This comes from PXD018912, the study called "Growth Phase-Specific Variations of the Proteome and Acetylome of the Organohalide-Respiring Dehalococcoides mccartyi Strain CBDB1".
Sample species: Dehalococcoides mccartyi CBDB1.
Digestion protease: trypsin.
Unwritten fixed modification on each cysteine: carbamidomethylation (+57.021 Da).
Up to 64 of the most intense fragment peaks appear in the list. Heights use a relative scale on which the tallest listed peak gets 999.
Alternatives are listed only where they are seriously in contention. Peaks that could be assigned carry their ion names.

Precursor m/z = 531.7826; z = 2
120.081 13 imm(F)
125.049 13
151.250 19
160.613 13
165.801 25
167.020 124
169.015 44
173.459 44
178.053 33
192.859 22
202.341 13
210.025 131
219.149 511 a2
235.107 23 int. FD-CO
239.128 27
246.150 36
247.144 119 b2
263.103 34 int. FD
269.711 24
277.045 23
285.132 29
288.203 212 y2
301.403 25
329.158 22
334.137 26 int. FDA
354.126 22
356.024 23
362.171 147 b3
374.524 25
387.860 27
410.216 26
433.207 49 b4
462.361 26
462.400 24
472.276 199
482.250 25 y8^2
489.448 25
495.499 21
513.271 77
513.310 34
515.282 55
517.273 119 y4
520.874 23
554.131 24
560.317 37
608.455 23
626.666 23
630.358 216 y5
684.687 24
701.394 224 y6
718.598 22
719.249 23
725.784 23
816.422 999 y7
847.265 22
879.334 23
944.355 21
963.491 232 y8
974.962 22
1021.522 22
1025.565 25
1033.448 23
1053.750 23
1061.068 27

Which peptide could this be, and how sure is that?
1) VFDALNDIR (firm, 99%)

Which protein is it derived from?
Oxaloacetate decarboxylase, alpha subunit (oadA, A0A916P3C2), residues 114 to 122.

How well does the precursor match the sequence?
Taking 531.7826 as the calculated m/z, the error equals +0.1 ppm.

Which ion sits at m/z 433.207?
m/z 433.207: b4, the first 4 residues (VFDA), charge 1+.